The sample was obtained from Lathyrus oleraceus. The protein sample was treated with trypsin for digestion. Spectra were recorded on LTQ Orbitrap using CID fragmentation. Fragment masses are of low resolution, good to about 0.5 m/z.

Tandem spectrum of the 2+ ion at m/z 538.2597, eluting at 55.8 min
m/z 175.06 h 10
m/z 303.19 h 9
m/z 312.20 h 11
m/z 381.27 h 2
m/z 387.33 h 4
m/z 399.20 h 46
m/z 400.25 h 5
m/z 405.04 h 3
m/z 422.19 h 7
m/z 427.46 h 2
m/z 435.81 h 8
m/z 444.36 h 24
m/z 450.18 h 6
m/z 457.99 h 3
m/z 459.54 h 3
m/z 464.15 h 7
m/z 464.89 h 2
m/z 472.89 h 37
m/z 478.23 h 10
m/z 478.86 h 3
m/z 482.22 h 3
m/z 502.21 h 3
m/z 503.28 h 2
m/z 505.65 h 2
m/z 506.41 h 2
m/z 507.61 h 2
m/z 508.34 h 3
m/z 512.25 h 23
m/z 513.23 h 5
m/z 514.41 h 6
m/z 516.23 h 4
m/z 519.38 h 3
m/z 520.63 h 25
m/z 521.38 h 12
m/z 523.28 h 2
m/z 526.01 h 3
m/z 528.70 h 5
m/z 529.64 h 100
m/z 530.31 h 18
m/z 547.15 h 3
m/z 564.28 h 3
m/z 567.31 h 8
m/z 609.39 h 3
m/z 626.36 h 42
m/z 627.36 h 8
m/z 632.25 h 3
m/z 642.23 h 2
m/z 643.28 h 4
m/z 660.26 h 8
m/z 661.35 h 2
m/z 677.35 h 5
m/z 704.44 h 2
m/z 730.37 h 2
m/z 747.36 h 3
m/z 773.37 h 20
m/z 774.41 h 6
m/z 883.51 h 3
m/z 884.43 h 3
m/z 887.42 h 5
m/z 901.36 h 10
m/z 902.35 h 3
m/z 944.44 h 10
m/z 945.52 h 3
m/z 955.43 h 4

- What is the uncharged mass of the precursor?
  1074.505 Da, i.e. (m/z − 1.00728) × 2.

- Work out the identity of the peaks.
  175.06: y1, 312.20: y2, 399.20: y3, 512.25: y4, 626.36: y5, 773.37: y6, 887.42: y7, 444.36: y7++, 944.44: y8, 472.89: y8++, 303.19: b3, 450.18: b4, 564.28: b5, 677.35: b6, 901.36: b8, 381.27: y3-H2O, 609.39: y5-NH3, 547.15: b5-NH3, 660.26: b6-NH3, 747.36: b7-NH3, 422.19: a4, 529.64: precursor-H2O++, 400.25: y3 isotope, 513.23: y4 isotope, 627.36: y5 isotope, 661.35: b6-NH3 isotope, 774.41: y6 isotope, 902.35: b8 isotope, 945.52: y8 isotope

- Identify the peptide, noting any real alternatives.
  #1 MGNFNLSHR (99%)

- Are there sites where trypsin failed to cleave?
  Missed cleavages: none.

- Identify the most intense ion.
  Assignment for m/z 529.64: precursor-H2O++, i.e. the whole peptide after loss of water.